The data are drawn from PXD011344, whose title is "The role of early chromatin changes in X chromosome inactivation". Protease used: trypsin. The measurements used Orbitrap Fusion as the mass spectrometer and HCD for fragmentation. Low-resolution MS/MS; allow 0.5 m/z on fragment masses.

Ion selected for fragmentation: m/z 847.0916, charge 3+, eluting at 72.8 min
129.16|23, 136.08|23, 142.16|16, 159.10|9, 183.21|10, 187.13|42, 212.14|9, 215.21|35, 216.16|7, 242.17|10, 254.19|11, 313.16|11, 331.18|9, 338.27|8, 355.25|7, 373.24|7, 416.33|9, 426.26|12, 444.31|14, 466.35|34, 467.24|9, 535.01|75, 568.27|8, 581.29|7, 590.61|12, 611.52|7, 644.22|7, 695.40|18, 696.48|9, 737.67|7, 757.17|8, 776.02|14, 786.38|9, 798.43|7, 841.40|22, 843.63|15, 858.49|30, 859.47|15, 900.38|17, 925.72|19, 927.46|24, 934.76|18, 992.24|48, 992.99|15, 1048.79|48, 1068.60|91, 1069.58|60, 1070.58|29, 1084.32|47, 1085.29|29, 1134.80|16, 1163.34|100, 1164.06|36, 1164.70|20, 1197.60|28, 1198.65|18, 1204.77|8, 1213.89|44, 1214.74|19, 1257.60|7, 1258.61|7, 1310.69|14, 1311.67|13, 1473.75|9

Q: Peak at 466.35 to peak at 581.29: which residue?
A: Gap 114.94: aspartate (D), residue mass 115.03.

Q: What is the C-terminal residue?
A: Lysine, i.e. K.

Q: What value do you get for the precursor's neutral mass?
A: Mass (neutral) 2538.253 Da, computed as (m/z − 1.00728) × 3.

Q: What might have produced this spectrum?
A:
  LTGTAIDCYKYLEPLYNDYRK: 99%

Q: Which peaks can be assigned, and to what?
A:
y19++: 1163.34
y8: 1068.60
y12+++ or y8++: 535.01
y8 M+1: 1069.58
y16++: 1048.79
y15++: 992.24
y17++: 1084.32
y20++: 1213.89
a2: 187.13
b2: 215.21
y3: 466.35
y6: 858.49
y9: 1197.60
y1-H2O: 129.16
Y immonium: 136.08
y14-H2O++: 925.72
y9 M+1: 1198.65
y14++: 934.76
y5: 695.40
y18++: 1134.80
y6 M+1: 859.47
b14-H2O++ or y19+++: 776.02
b5: 444.31
y10: 1310.69
y10 M+1: 1311.67
b5-H2O: 426.26
b3-H2O: 254.19
y5 M+1: 696.48
a5: 416.33
y3 M+1: 467.24
y11: 1473.75
y20-H2O++: 1204.77
b4-H2O: 355.25
b4: 373.24
b20+++: 798.43
y4: 581.29
y11++: 737.67